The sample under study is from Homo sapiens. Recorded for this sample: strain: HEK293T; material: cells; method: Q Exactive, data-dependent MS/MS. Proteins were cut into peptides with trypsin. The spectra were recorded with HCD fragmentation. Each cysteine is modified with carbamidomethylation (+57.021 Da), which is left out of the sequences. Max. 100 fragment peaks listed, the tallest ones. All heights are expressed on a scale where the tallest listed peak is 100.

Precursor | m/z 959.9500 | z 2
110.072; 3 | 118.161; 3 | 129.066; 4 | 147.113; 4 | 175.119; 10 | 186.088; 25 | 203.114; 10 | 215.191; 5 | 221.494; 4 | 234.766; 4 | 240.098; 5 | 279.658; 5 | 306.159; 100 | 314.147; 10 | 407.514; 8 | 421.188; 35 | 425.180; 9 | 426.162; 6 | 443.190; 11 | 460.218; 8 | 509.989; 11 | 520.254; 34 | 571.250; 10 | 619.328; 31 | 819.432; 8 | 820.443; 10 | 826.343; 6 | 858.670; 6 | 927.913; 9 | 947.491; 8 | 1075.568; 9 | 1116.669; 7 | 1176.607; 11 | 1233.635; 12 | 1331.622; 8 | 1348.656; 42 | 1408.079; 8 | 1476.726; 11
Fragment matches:
129.066 b2
175.119 y1
186.088 b3
306.159 y2
314.147 b4
421.188 y3
425.180 b5-H2O
426.162 b5-NH3
443.190 b5
520.254 y4
571.250 b6
619.328 y5
819.432 y7
826.343 b9-H2O
947.491 y8
1075.568 y9
1176.607 y10
1233.635 y11
1331.622 y12-NH3
1348.656 y12
1476.726 y13
Matches:
1. AGGQEQN[Deamidated]GTQQSIVVDMR (confidence 0.99)
Bonds covered: 15 of 17 | From protein: DNA repair endonuclease XPF (ERCC4, Q92889) | Observed mass: 1917.885 Da | Order not fixed by the main ion series: A1-G2, S12-I13